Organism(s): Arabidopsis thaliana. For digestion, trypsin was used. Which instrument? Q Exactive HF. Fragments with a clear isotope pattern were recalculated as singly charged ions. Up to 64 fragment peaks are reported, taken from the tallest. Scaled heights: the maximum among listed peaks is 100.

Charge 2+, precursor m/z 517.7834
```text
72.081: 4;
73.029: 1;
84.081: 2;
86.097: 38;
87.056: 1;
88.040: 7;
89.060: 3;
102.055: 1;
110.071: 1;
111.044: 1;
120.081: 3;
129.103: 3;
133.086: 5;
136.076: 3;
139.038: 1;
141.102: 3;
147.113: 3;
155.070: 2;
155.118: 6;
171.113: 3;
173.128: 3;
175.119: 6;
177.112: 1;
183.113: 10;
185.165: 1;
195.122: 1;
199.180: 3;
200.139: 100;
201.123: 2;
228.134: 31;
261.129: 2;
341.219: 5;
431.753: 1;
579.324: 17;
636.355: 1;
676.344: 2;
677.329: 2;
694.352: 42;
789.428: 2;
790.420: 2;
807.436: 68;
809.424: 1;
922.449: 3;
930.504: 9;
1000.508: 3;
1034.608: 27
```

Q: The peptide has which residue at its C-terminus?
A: That is arginine (R).

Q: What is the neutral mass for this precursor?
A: With 1.00728 as the proton mass, (m/z − 1.00728) × 2 = 1033.552 Da.

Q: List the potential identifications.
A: NILDGTVFR (prob. 0.99)

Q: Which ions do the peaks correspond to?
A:
ion	m/z
a2	200.139
y7	807.436
y6	694.352
immonium L/I	86.097
b2	228.134
y5	579.324
int TV-H2O	183.113
immonium D	88.040
y1	175.119
b3	341.219
immonium V	72.081
int TV-CO	173.128
immonium F	120.081
y7-H2O	789.428
y6-NH3	677.329
int TV	201.123
y6-H2O	676.344
a1	87.056

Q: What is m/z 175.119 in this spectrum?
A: m/z 175.119 is identified as y1, representing the last residue (R), charge 1+.

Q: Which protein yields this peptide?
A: Isocitrate dehydrogenase [NADP], chloroplastic/mitochondrial (At5g14590, Q8LPJ5), residues 173 to 181; the same sequence is also encoded elsewhere (other genes: 2).

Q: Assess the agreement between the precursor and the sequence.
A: theoretical_mz=517.7851; error=-3.3 ppm.